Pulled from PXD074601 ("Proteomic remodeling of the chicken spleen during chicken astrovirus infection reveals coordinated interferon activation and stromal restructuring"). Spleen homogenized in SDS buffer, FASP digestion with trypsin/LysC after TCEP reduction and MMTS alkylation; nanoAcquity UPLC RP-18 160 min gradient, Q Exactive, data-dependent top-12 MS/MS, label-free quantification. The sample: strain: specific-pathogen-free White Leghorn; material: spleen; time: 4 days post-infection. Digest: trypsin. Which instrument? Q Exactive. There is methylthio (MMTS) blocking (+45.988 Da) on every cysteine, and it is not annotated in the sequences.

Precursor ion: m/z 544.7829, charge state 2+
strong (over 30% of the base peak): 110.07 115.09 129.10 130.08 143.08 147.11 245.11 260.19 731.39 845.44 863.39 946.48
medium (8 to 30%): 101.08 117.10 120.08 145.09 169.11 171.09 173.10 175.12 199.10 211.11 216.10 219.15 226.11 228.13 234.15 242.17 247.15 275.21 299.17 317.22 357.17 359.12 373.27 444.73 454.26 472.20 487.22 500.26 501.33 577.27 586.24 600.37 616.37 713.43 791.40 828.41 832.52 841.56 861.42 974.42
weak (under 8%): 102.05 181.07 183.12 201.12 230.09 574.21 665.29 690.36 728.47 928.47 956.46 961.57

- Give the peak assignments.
  147.11 (y1), 260.19 (y2), 616.37 (y5), 731.39 (y6), 845.44 (y7), 946.48 (y8), 143.08 (b2), 828.41 (y7-NH3), 928.47 (y8-H2O), 500.26 (y9-H2O++), 115.09 (a2), 359.12 (int DDQ), 472.20 (int DDQL)

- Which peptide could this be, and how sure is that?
  AATNDDQLLK
Certainty: 99%

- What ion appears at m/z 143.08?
  That peak, m/z 143.08, is b2: the first 2 residues (AA), charge 1+.

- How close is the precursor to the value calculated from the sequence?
  theoretical_mz=544.7828; error=+0.3 ppm.

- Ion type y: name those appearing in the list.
  y1, y2, y5, y6, y7 and y8.